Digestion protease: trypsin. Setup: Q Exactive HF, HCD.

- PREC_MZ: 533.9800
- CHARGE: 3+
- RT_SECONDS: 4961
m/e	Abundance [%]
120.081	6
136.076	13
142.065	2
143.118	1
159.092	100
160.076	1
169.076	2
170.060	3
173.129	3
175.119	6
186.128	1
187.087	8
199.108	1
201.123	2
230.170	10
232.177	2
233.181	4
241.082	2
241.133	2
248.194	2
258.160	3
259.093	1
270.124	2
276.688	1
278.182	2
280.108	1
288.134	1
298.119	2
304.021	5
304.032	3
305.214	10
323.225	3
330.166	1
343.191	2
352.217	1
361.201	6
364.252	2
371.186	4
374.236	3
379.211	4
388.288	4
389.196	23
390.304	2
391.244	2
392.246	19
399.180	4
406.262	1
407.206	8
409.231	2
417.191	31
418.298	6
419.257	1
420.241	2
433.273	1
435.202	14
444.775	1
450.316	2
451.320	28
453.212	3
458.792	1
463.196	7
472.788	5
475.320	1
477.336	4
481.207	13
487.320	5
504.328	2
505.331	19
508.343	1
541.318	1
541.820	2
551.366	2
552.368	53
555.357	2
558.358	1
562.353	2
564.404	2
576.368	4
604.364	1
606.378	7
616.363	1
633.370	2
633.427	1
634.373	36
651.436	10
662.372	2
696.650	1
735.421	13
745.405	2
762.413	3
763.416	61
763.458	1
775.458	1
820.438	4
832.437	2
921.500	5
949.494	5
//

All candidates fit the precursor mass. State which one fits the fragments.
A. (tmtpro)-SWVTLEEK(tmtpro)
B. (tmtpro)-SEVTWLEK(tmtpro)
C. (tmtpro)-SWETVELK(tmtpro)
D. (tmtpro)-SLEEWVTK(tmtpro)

Choice D, (tmtpro)-SLEEWVTK(tmtpro). Count of matched b and y ions: 2 for A, 2 for B, 3 for C and 10 for D.

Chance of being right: 0.99
Interpreted peaks: W immonium = 159.092, internal-VT-CO = 173.129, internal-VT = 201.123, internal-EE-H2O = 241.082, internal-EE = 259.093, y2^2+ = 276.688, cleaved tag = 305.214, a1 = 364.252, b1 = 392.246, y4^2+ = 419.257, y1 = 451.320, a2 = 477.336, b2-H2O = 487.320, b2 = 505.331, y2 = 552.368, a3 = 606.378, b3-H2O = 616.363, y3-H2O = 633.427, b3 = 634.373, y3 = 651.436, a4 = 735.421, b4-H2O = 745.405, b4 = 763.416, a5 = 921.500, b5 = 949.494